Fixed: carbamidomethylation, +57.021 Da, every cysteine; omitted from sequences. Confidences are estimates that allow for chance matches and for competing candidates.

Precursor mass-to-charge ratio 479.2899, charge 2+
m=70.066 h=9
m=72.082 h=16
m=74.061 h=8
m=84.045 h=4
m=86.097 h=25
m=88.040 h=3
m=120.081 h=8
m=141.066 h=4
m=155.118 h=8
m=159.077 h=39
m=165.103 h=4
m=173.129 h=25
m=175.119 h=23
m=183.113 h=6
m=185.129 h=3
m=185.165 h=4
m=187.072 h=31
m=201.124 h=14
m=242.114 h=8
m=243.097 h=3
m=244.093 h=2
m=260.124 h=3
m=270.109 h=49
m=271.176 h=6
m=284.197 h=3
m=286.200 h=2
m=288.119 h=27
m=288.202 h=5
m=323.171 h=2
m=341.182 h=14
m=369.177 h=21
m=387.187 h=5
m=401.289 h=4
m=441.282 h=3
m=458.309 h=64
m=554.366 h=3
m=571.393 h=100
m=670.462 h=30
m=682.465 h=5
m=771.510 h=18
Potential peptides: {"DATVIGLIR": "99%"}
Calculated mass: 956.5655 Da
Precursor mass error: -0.2 ppm
Matched intensity: 87%
Cleavages seen: 7 of 8
From protein: NAD(P)-binding domain-containing protein (FRAAL4276, Q0RHV5)
Residues: 24-32
Organism: Frankia alni
Neutral mass: 956.565 Da
Order not fixed by the main ion series: D1-A2
Interpreted peaks:
m=70.066 h=9 "none"
m=72.082 h=16 "Imm-V"
m=74.061 h=8 "Imm-T"
m=84.045 h=4 "none"
m=86.097 h=25 "Imm-L/I"
m=88.040 h=3 "a1"
m=120.081 h=8 "none"
m=141.066 h=4 "none"
m=155.118 h=8 "none"
m=159.077 h=39 "a2"
m=165.103 h=4 "none"
m=173.129 h=25 "int. TV-CO"
m=175.119 h=23 "y1"
m=183.113 h=6 "int. TV-H2O"
m=185.129 h=3 "none"
m=185.165 h=4 "none"
m=187.072 h=31 "b2"
m=201.124 h=14 "int. TV"
m=242.114 h=8 "none"
m=243.097 h=3 "none"
m=244.093 h=2 "none"
m=260.124 h=3 "a3"
m=270.109 h=49 "b3-H2O"
m=271.176 h=6 "y2-NH3"
m=284.197 h=3 "int. IGL"
m=286.200 h=2 "y5^2+"
m=288.119 h=27 "b3"
m=288.202 h=5 "y2"
m=323.171 h=2 "none"
m=341.182 h=14 "none"
m=369.177 h=21 "b4-H2O"
m=387.187 h=5 "b4"
m=401.289 h=4 "y3"
m=441.282 h=3 "y4-NH3"
m=458.309 h=64 "y4"
m=554.366 h=3 "y5-NH3"
m=571.393 h=100 "y5"
m=670.462 h=30 "y6"
m=682.465 h=5 "none"
m=771.510 h=18 "y7"

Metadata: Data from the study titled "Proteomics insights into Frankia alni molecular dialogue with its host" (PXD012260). Species: Frankia alni ACN14a. Proteolysis: trypsin. Run on Q Exactive.